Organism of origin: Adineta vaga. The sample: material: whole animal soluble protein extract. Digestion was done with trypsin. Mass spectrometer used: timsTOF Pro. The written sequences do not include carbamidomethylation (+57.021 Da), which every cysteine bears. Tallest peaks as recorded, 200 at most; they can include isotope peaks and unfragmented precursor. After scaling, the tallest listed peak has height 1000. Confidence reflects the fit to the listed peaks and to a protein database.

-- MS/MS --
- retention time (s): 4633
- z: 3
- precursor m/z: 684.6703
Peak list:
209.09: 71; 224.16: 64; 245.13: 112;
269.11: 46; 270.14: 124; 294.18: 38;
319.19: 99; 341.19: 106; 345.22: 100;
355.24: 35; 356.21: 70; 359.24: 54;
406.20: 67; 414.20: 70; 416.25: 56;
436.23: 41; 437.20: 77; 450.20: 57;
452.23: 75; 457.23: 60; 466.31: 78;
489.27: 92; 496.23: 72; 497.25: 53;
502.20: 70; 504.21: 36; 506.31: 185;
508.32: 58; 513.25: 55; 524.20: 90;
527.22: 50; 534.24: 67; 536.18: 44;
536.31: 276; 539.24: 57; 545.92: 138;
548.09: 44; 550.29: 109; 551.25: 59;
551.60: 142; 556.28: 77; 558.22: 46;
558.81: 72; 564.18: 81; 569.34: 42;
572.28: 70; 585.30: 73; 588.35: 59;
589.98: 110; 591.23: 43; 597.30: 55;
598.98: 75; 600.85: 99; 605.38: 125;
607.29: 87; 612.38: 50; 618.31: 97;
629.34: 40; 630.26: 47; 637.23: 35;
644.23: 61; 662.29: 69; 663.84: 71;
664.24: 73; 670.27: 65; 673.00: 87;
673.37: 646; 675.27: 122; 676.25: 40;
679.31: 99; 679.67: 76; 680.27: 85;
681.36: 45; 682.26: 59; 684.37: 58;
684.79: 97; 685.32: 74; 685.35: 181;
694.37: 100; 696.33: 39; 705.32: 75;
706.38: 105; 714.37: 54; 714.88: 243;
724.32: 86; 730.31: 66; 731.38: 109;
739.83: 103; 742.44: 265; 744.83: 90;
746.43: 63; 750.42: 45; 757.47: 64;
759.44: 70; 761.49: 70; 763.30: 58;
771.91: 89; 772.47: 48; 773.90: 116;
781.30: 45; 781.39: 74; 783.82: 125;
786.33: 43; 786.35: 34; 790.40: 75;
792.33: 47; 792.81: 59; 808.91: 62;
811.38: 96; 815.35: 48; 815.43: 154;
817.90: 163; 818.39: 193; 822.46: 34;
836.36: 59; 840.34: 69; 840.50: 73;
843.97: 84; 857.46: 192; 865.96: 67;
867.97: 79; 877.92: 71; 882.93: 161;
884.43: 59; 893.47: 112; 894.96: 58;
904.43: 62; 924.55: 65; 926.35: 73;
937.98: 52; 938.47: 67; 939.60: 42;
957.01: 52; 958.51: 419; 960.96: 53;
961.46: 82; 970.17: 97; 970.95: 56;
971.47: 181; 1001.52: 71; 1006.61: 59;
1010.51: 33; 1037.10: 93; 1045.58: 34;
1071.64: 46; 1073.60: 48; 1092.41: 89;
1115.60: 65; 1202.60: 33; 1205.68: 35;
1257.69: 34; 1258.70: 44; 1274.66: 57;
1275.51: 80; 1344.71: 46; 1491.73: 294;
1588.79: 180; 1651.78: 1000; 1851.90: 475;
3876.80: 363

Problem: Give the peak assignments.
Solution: 1651.78 [y13] | 1851.90 [y15] | 958.51 [y8] | 1491.73 [y12] | 536.31 [y9^2+] | 742.44 [y6] | 857.46 [y7] | 506.31 [y4] | 882.93 [y14^2+] | 605.38 [y5] | 270.14 [b3-H2O] | 724.32 [b12^2+] | 961.46 [y16-NH3^2+] | 663.84 [y11-H2O^2+] | 534.24 [int(M[+15.9949]SWL)] | 588.35 [y5-NH3] | 359.24 [y3] | 960.96 [y16-H2O^2+] | 1344.71 [y11] | 1258.70 [y10 13C] | 629.34 [y10^2+] | 1257.69 [y10]

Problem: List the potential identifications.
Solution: {"LSSLCM[+15.9949]SWLTDHVFAIR": "secure"}

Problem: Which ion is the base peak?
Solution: The signal at m/z 1651.78 is annotated y13: the last 13 residues (CMSWLTDHVFAIR), charge 1+.

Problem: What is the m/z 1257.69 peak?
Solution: The peak at m/z 1257.69 belongs to y10, i.e. the last 10 residues (WLTDHVFAIR), charge 1+.

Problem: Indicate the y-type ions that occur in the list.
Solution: y3, y4, y5, y6, y7, y8, y9, y10, y11, y12, y13, y14 and y15.

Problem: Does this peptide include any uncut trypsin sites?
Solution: No site was missed.